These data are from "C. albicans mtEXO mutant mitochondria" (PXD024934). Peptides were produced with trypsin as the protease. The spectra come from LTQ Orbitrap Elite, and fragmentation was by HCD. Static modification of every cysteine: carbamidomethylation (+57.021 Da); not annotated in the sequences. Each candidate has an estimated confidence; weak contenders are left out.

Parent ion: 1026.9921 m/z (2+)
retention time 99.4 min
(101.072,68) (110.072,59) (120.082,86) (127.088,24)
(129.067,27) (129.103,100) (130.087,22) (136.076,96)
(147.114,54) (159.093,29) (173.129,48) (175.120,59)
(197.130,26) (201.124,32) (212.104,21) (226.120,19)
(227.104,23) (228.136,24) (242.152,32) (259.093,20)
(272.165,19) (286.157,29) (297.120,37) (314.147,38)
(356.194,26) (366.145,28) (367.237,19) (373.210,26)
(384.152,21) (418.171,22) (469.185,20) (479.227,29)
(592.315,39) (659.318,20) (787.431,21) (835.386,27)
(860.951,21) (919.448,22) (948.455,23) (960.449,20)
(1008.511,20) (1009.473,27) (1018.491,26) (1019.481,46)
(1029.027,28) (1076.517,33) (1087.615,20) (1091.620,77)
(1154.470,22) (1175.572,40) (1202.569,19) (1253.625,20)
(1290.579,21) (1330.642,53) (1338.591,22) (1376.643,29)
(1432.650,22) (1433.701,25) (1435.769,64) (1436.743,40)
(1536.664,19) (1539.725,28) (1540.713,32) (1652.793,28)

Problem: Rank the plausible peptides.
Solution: {"QGQSLYSNVGTYYMQSVK": "99%"}

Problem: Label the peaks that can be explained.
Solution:
  147.11 y1+
  592.32 y5+
  1019.48 y8+
  1076.52 y9+
  1175.57 y10+
  1376.64 y12+
  1539.73 y13+
  1652.79 y14+
  314.15 b3+
  129.10 y1-H2O+
  130.09 y1-NH3+
  297.12 b3-NH3+
  384.15 b4-NH3+
  659.32 b6-H2O+
  960.45 b9-NH3+
  101.07 a1+
  1018.49 parent-NH3++
  136.08 Y immonium

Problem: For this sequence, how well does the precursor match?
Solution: The calculated m/z is 1026.9884, so the error is +3.6 ppm.

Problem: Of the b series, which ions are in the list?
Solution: b3.

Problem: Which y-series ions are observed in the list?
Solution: y1, y5, y8, y9, y10, y12, y13 and y14.

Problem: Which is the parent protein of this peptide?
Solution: Regulator of cytoskeleton and endocytosis RVS161 (RVS161, Q5AFE4), residues 81 to 98.